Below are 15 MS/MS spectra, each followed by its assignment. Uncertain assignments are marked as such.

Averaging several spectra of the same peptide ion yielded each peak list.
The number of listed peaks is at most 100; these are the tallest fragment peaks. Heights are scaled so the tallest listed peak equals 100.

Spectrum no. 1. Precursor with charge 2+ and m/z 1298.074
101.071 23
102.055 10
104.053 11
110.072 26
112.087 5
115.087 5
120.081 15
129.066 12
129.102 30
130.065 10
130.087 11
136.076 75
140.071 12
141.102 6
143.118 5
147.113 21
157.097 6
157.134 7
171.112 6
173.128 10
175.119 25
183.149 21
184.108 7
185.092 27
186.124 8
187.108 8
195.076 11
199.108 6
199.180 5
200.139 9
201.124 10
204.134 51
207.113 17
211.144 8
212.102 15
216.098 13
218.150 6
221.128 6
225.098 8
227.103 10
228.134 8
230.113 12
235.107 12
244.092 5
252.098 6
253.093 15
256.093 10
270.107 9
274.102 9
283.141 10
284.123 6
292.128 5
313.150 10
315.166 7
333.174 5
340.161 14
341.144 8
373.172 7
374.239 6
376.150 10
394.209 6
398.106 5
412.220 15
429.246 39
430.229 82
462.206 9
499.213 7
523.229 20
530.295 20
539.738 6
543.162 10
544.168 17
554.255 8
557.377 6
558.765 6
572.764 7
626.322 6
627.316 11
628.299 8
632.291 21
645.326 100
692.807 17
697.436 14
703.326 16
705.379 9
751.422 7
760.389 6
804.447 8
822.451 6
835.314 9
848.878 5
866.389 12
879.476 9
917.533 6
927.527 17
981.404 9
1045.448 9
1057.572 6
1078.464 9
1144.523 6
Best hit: QTGAPLGM[Oxidation]QHEHDVPDYASDPEGK (prob. 90%)
PTMs: oxidation on M8
Elemental formula: C109H163N31O41S
Fragment matches:
147.113 y1
204.134 y2
333.174 y3
430.229 y4
632.291 y6
703.326 y7
866.389 y8
1078.464 y10
230.113 b2
129.102 y1-H2O
130.087 y1-NH3
186.124 y2-H2O
187.108 y2-NH3
315.166 y3-H2O
412.220 y4-H2O
212.102 b2-H2O
270.107 b3-NH3
340.161 b4-H2O
341.144 b4-NH3
101.071 a1
256.093 int ASD-H2O
274.102 int ASD
284.123 int PEG
376.150 int PDY
102.055 imm(E)
104.053 imm(M)
110.072 imm(H)
136.076 imm(Y)

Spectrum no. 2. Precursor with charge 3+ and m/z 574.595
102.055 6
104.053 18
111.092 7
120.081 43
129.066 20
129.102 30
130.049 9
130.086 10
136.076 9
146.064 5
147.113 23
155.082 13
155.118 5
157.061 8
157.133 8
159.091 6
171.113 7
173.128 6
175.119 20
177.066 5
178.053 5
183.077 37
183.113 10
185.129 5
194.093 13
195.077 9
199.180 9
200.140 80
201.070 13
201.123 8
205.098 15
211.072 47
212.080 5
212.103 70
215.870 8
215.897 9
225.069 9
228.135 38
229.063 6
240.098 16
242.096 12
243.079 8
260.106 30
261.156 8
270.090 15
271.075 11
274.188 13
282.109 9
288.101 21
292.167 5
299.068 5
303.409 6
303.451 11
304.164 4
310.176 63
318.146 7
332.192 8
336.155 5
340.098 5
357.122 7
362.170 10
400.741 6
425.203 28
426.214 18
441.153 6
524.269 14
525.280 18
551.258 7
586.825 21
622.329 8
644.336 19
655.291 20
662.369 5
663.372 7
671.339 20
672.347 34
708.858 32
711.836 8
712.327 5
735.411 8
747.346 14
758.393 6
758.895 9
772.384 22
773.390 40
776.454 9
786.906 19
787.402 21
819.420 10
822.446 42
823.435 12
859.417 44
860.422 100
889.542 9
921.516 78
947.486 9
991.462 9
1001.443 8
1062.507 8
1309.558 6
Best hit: [Acetyl]-DAALSC[Carbamidomethyl]DQFFVNHR (prob. 99%)
PTMs: acetylation on the N-terminus and carbamidomethylation on C6
Elemental formula: C74H108N22O24S
Fragment matches:
175.119 y1
426.214 y3
525.280 y4
672.347 y5
819.420 y6
947.486 y7
1062.507 y8
1309.558 y10
655.291 y10 2+
711.836 y11 2+
747.346 y12 2+
205.098 y3-NH3 2+
211.072 b2-H2O
282.109 b3-H2O
130.049 a1
120.081 imm(F)
212.080 b2-H2O isotope
712.327 y11 2+ isotope

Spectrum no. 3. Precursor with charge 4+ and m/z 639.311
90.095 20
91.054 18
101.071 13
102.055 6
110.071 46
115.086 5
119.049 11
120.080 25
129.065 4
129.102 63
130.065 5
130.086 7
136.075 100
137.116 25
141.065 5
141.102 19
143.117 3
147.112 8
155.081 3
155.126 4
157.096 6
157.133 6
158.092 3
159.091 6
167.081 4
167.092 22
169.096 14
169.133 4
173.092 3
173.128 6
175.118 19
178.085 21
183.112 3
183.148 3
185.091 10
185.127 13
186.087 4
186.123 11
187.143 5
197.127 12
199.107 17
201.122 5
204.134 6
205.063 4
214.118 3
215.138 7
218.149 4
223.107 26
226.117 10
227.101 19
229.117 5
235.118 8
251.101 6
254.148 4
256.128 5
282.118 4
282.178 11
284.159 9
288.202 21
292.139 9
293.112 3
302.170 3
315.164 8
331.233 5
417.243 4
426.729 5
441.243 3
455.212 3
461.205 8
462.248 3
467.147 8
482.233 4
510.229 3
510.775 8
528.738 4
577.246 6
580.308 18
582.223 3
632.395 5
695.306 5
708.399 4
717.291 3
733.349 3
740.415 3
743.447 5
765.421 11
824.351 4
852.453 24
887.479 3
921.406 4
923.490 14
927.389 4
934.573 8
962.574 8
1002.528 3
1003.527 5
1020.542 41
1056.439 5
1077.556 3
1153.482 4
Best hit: YSPELDSH[Carbamidomethyl]GQYSLPASGKYELR (prob. 60%); alternatively YSPELD[Carbamidomethyl]SHGQYSLPASGKYELR (prob. 15%); alternatively YSPE[Carbamidomethyl]LDSHGQYSLPASGKYELR (prob. 15%)
Same sequence; the site is what is uncertain.
Fragment matches for the first candidate:
175.118 y1
288.202 y2
417.243 y3
580.308 y4
708.399 y5
765.421 y6
852.453 y7
426.729 y7 2+
923.490 y8
462.248 y8 2+
1020.542 y9
510.775 y9 2+
251.101 b2
158.092 y1-NH3
1002.528 y9-H2O
1153.482 b10-H2O
577.246 b10-H2O 2+
223.107 a2
256.128 int PAS
282.178 int LPA
441.243 int PASGK
455.212 int PELD
510.229 int LDSH[Carbamidomethyl]
101.071 imm(Q)
102.055 imm(E)
110.071 imm(H)
136.075 imm(Y)

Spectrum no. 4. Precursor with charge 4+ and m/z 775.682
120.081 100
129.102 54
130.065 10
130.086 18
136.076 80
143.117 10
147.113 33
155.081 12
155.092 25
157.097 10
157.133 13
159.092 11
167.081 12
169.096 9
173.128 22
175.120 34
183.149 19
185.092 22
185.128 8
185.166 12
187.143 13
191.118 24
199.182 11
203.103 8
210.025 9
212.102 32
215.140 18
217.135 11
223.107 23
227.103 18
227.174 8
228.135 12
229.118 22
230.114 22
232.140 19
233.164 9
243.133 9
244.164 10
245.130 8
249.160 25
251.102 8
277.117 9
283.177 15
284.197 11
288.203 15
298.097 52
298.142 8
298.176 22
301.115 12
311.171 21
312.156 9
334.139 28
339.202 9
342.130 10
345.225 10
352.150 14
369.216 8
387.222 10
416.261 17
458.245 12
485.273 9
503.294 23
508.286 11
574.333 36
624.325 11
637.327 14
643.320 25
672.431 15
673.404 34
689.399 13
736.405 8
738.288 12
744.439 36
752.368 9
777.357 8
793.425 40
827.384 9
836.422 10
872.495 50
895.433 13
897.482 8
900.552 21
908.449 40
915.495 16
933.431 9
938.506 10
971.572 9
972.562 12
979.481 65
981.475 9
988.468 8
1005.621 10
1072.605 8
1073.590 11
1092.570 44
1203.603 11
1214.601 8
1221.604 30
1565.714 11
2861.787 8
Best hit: TGIPTPKDGEEVLVPVAQSLPVQAGLSQLR (prob. 90%)
PTMs: none
Elemental formula: C137H231N37O44
Fragment matches:
175.120 y1
288.203 y2
416.261 y3
503.294 y4
673.404 y6
744.439 y7
872.495 y8
971.572 y9
369.216 b4
485.273 y4-H2O
339.202 b7-H2O 2+
793.425 b8-NH3
979.481 b10-NH3
244.164 a3

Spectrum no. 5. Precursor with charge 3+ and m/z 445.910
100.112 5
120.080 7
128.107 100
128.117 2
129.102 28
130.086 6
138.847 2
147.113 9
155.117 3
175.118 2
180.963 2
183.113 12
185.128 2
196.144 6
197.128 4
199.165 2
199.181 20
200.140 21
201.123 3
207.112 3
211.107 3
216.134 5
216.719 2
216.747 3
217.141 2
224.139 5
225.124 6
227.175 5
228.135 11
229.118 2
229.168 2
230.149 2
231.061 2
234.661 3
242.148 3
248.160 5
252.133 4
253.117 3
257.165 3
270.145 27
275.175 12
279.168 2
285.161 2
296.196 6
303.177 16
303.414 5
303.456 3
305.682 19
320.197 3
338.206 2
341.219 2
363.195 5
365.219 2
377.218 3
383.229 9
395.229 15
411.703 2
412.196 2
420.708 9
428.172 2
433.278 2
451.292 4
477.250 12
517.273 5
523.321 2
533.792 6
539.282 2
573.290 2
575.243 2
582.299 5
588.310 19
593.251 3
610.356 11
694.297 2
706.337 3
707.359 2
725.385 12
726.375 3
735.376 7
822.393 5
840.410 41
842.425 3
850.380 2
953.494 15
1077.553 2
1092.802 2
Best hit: [Acetyl]-INLIDDSKFTK (prob. 99%)
PTMs: acetylation on the N-terminus
Elemental formula: C60H98N14O20
Fragment matches:
147.113 y1
248.160 y2
395.229 y3
523.321 y4
610.356 y5
305.682 y5 2+
725.385 y6
363.195 y6 2+
840.410 y7
420.708 y7 2+
953.494 y8
477.250 y8 2+
533.792 y9 2+
270.145 b2
383.229 b3
129.102 y1-H2O
130.086 y1-NH3
230.149 y2-H2O
377.218 y3-H2O
822.393 y7-H2O
411.703 y7-H2O 2+
412.196 y7-NH3 2+
582.299 y10-NH3 2+
252.133 b2-H2O
253.117 b2-NH3
365.219 b3-H2O
128.107 a1
242.148 a2
199.181 int LI-CO
200.140 int NL-CO
201.123 int ID-CO
216.134 int SK
227.175 int LI
228.135 int NL
229.118 int ID
231.061 int DD
341.219 int NLI
120.080 imm(F)
217.141 int SK isotope

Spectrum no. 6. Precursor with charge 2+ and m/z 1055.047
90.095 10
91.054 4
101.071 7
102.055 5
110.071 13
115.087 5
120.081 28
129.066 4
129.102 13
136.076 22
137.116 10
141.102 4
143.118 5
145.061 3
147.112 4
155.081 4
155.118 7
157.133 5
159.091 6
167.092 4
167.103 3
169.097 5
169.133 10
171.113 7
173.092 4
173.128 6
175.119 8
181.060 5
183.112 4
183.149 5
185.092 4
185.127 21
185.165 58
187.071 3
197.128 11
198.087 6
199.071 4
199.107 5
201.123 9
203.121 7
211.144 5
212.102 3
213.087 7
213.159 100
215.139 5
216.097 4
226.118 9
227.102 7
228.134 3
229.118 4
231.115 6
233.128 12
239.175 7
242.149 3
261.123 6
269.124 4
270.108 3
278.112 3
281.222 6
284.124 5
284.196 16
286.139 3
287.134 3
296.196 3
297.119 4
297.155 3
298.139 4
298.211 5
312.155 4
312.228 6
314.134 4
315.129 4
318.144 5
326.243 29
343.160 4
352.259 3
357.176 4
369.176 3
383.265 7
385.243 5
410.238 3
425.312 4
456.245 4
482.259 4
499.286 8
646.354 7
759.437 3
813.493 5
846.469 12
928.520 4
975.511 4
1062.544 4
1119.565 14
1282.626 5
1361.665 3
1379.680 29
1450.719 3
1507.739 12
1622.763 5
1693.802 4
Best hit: IVIVAN[Deamidated]GAPYGSESLFN[Deamidated]SLR (prob. 55%); alternatively none of these (prob. 45%)
Fragment matches:
175.119 y1
213.159 b2
326.243 b3
425.312 b4
185.165 a2
226.118 int GAP
284.196 int IVA
286.139 int VAN[Deamidated]
312.228 int VIV
315.129 int AN[Deamidated]GA
318.144 int PYG
343.160 int VAN[Deamidated]G
383.265 int VIVA
102.055 imm(E)
120.081 imm(F)
136.076 imm(Y)

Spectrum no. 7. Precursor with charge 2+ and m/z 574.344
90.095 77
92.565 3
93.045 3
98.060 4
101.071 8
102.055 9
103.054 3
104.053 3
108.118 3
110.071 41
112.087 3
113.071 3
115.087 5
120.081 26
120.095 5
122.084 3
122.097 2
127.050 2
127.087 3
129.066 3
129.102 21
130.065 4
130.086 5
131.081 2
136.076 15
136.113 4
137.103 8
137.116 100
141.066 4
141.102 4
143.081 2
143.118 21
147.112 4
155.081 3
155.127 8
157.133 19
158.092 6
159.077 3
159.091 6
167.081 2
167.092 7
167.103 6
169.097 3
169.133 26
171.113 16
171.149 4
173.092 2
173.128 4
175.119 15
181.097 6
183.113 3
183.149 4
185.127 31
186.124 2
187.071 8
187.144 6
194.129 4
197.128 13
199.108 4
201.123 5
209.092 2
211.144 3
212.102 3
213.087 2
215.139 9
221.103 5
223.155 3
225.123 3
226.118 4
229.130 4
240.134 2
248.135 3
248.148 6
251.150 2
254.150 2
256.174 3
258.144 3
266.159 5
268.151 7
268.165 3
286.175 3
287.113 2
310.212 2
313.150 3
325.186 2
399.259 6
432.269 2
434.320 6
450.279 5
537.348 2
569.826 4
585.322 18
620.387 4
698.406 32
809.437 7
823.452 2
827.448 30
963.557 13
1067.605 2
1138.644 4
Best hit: ALK[Label:13C(6)15N(2)]ELGEITR[Label:13C(6)15N(4)] (prob. 99%)
PTMs: a heavy SILAC label on K3 and a heavy SILAC label on R10
Elemental formula: C37[13C]12H88N8[15N]6O16
Fragment matches:
286.175 y2
399.259 y3
585.322 y5
698.406 y6
827.448 y7
185.127 b2
450.279 b4
620.387 b6
963.557 b9
268.165 y2-H2O
809.437 y7-H2O
432.269 b4-H2O
157.133 a2
102.055 imm(E)

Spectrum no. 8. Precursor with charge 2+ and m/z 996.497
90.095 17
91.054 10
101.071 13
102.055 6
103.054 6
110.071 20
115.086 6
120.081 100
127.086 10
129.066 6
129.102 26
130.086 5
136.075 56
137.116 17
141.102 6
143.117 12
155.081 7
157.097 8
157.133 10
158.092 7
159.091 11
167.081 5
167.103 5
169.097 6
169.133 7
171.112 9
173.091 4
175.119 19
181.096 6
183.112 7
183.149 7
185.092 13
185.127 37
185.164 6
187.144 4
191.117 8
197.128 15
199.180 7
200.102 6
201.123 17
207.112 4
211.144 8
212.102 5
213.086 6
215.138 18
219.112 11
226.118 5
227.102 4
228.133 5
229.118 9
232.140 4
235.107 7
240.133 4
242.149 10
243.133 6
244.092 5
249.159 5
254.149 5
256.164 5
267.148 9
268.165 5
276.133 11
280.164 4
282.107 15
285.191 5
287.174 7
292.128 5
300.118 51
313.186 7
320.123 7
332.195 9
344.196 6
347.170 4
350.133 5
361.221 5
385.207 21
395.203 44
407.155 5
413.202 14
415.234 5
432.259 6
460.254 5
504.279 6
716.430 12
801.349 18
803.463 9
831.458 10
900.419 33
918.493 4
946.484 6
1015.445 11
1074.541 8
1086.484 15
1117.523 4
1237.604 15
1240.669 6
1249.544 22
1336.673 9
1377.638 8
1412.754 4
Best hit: LAFAGLK[Acetyl]YADVGSFDYGR (prob. 98%)
PTMs: acetylation on K7
Elemental formula: C93H134N22O27
Fragment matches:
175.119 y1
232.140 y2
395.203 y3
801.349 y7
900.419 y8
1015.445 y9
1086.484 y10
1249.544 y11
185.127 b2
332.195 b3
460.254 b5
158.092 y1-NH3
157.133 a2
432.259 a5
242.149 int AGL
276.133 int FAG
292.128 int GSF
347.170 int AFAG
350.133 int YAD
407.155 int GSFD
504.279 int GLK[Acetyl]Y
120.081 imm(F)
136.075 imm(Y)
143.117 imm(K(ac))

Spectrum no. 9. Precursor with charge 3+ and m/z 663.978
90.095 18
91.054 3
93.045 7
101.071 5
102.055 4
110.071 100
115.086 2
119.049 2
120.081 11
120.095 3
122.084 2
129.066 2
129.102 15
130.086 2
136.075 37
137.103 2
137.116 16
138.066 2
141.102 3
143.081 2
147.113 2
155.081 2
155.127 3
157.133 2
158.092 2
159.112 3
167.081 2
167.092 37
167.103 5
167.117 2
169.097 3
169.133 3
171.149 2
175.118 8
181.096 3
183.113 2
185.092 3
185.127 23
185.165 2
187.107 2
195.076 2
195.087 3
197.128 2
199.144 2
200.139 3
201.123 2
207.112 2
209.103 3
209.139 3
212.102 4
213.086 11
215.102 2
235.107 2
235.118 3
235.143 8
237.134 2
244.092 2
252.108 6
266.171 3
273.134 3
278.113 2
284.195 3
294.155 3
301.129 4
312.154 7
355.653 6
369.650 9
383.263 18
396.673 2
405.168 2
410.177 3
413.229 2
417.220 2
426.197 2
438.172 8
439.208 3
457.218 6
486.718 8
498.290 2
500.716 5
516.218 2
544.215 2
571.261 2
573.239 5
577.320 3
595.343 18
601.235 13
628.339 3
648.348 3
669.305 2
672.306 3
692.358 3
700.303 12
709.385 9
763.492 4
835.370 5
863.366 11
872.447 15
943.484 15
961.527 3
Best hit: YVH[Carbamidomethyl]GGEYHAYNPDVVR[Carbamidomethyl] (prob. 80%); alternatively [Carbamidomethyl]-YVHGGEYHAYNPDVVR[Carbamidomethyl] (prob. 10%)
Same sequence; the site is what is uncertain.
Fragment matches for the first candidate:
457.218 b3
571.261 b5
700.303 b6
863.366 b7
500.716 b8 2+
439.208 b3-H2O
235.143 a2
672.306 a6
835.370 a7
244.092 int GGE
312.154 int PDV
426.197 int NPDV
438.172 int H[Carbamidomethyl]GGE
102.055 imm(E)
110.071 imm(H)
136.075 imm(Y)

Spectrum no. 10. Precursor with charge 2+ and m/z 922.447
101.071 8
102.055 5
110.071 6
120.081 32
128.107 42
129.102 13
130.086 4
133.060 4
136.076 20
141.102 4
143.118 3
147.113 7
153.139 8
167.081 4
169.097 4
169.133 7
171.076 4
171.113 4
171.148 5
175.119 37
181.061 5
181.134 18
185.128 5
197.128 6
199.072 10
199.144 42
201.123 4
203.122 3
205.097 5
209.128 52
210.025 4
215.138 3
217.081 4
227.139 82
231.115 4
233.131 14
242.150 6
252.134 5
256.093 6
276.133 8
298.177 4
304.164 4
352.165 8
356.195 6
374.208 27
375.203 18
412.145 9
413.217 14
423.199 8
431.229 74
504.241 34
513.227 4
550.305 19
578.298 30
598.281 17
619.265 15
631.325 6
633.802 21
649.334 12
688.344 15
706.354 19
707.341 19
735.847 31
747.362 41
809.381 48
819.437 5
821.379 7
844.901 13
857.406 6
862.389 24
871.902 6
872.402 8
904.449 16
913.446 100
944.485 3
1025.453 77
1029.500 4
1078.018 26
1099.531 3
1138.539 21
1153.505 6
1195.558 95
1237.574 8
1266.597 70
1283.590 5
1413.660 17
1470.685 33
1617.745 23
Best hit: [Acetyl]-LAFGFAGIYDKDEAER (prob. 99%)
PTMs: acetylation on the N-terminus
Elemental formula: C84H122N20O27
Fragment matches:
175.119 y1
304.164 y2
375.203 y3
504.241 y4
619.265 y5
747.362 y6
862.389 y7
1025.453 y8
513.227 y8 2+
1138.539 y9
1195.558 y10
598.281 y10 2+
1266.597 y11
633.802 y11 2+
1413.660 y12
707.341 y12 2+
1470.685 y13
735.847 y13 2+
1617.745 y14
809.381 y14 2+
844.901 y15 2+
227.139 b2
374.208 b3
431.229 b4
578.298 b5
649.334 b6
706.354 b7
819.437 b8
209.128 b2-H2O
356.195 b3-H2O
413.217 b4-H2O
631.325 b6-H2O
688.344 b7-H2O
128.107 a1
199.144 a2
550.305 a5
913.446 parent-H2O 2+
143.118 int GI-CO
171.113 int GI
205.097 int FG
242.150 int AGI
276.133 int AFG
352.165 int FGF
423.199 int AFGF
102.055 imm(E)
120.081 imm(F)
136.076 imm(Y)

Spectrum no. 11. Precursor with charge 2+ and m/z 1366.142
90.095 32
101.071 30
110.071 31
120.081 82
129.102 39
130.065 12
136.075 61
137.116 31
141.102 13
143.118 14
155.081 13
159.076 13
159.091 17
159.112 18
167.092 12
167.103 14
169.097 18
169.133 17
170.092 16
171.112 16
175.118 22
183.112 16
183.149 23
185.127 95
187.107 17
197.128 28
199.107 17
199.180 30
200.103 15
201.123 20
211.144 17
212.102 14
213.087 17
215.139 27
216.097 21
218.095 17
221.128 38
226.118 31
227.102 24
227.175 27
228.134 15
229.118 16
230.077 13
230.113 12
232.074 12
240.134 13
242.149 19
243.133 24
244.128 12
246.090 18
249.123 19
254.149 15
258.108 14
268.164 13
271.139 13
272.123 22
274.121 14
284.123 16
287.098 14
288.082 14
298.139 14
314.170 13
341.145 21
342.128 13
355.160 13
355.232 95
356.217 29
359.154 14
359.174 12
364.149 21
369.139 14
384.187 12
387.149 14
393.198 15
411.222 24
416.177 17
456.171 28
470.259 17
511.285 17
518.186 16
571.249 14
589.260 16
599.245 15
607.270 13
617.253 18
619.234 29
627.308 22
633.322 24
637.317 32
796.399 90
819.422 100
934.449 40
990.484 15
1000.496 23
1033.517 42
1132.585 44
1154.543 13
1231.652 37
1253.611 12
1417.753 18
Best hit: TFDN[Deamidated]GVIC[Carbamidomethyl]ASEQSVVVVDSVYDAVR[Deamidated] (prob. 50%); alternatively none of these (prob. 50%)
Fragment matches:
249.123 b2
364.149 b3
159.076 y1-NH3
607.270 y5-NH3
518.186 b5-H2O
617.253 b6-H2O
221.128 a2
101.071 imm(Q)
120.081 imm(F)
136.075 imm(Y)

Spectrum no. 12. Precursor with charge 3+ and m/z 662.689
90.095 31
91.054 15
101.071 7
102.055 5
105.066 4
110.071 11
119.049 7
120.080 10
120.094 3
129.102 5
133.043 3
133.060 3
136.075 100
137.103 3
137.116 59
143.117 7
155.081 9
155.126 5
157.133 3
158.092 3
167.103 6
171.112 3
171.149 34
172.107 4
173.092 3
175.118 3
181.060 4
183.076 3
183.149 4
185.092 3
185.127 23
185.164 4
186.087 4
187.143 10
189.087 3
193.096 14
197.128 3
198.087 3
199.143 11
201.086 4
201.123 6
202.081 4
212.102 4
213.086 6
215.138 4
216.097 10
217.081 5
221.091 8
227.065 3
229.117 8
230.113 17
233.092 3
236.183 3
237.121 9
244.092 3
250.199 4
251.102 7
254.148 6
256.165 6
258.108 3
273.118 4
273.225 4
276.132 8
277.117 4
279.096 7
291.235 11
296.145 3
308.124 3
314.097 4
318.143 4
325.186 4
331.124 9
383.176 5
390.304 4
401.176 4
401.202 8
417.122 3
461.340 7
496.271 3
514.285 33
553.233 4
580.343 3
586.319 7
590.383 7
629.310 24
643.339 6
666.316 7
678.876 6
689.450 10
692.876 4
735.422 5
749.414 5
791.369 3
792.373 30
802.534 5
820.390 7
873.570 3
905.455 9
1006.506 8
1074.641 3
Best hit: VVGYSQDYSNAIVEAVK[Label:13C(6)15N(2)]K[Label:13C(6)15N(2)] (prob. 99%)
PTMs: a heavy SILAC label on K17 and a heavy SILAC label on K18
Elemental formula: C76[13C]12H140N18[15N]4O29
Fragment matches:
155.126 y1
291.235 y2
390.304 y3
461.340 y4
590.383 y5
689.450 y6
802.534 y7
873.570 y8
1074.641 y10
199.143 b2
256.165 b3
137.116 y1-H2O
273.225 y2-H2O
187.143 y3-NH3 2+
171.149 a2
273.118 int SNA
308.124 int GYS
331.124 int SQD
101.071 imm(Q)
102.055 imm(E)
136.075 imm(Y)

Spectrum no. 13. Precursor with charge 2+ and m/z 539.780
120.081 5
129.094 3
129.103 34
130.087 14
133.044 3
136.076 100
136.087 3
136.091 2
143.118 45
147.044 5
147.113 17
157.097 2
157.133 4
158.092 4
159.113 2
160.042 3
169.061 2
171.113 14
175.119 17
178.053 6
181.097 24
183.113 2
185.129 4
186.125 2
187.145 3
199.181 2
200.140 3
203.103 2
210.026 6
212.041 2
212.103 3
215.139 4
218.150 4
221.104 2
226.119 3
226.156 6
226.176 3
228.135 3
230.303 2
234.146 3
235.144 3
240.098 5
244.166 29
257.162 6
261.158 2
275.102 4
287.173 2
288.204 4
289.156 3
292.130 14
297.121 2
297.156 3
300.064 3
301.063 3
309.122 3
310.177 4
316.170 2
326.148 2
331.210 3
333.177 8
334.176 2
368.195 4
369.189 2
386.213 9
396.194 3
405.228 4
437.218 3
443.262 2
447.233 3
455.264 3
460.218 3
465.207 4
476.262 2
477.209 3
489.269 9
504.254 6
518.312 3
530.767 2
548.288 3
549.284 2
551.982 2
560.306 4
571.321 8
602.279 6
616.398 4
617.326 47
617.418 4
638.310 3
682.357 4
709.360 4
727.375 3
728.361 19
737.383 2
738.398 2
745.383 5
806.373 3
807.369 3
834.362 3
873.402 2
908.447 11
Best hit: AVYQGAGVS[Formyl]AK (prob. 99%)
PTMs: formylation on S9
Elemental formula: C47H75N13O16
Fragment matches:
147.113 y1
218.150 y2
333.177 y3
489.269 y5
560.306 y6
617.326 y7
745.383 y8
908.447 y9
171.113 b2
334.176 b3
129.103 y1-H2O
130.087 y1-NH3
200.140 y2-H2O
727.375 y8-H2O
316.170 b3-H2O
143.118 a2
157.097 int GV
228.135 int AGV
292.130 int YQ
136.076 imm(Y)

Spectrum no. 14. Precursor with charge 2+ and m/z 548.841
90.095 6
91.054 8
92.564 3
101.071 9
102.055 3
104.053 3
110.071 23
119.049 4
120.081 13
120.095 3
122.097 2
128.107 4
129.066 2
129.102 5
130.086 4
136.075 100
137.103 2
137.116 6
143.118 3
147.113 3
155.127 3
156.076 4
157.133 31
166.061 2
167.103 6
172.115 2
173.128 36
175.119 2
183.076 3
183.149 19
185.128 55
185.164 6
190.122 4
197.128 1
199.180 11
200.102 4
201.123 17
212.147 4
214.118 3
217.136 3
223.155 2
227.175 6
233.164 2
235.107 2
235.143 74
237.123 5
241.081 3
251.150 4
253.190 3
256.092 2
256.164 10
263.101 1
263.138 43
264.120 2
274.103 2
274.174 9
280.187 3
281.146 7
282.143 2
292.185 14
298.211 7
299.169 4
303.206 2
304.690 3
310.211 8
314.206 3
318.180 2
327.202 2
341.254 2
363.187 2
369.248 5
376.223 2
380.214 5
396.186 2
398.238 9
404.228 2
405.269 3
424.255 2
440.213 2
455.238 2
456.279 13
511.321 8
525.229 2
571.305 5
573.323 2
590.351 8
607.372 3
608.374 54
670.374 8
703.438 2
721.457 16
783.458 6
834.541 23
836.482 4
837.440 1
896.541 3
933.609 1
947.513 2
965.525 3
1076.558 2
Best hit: YVILPLVNR[Label:13C(6)15N(4)] (prob. 99%)
PTMs: a heavy SILAC label on R9
Elemental formula: C46[13C]6H87N9[15N]4O12
Fragment matches:
185.128 y1
299.169 y2
398.238 y3
511.321 y4
256.164 y4 2+
608.374 y5
304.690 y5 2+
721.457 y6
834.541 y7
933.609 y8
263.138 b2
376.223 b3
282.143 y2-NH3
235.143 a2
199.180 int IL-CO
214.118 int VN
227.175 int IL
310.211 int PLV
327.202 int LVN
424.255 int PLVN
136.075 imm(Y)

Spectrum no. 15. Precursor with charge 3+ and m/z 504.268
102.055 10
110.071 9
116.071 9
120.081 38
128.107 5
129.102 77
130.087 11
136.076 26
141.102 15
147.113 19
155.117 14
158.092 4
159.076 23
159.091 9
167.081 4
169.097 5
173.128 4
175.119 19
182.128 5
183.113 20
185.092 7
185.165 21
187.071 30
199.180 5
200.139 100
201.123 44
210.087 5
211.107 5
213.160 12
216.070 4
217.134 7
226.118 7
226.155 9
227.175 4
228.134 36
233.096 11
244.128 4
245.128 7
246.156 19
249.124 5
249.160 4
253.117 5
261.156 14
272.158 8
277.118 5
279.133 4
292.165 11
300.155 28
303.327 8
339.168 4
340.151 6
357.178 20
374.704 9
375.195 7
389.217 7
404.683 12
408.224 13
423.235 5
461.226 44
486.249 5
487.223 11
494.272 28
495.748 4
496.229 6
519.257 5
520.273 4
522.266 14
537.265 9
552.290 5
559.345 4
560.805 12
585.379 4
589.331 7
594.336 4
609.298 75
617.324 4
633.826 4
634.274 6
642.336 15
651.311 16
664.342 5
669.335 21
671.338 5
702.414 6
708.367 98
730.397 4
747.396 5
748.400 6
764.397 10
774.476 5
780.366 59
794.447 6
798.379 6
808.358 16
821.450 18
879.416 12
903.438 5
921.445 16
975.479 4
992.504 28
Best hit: NIYKLDLNEFNK (prob. 99%)
PTMs: none
Elemental formula: C69H107N17O21
Fragment matches:
147.113 y1
261.156 y2
408.224 y3
537.265 y4
651.311 y5
764.397 y6
879.416 y7
992.504 y8
560.805 y9 2+
642.336 y10 2+
228.134 b2
552.290 b9 2+
129.102 y1-H2O
130.087 y1-NH3
244.128 y2-NH3
519.257 y4-H2O
975.479 y8-NH3
633.826 y10-NH3 2+
211.107 b2-NH3
200.139 a2
339.168 int LNE-H2O
357.178 int LNE
520.273 int YKLD
102.055 imm(E)
120.081 imm(F)
136.076 imm(Y)

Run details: Sample origin: Escherichia coli. Fragmentation | HCD.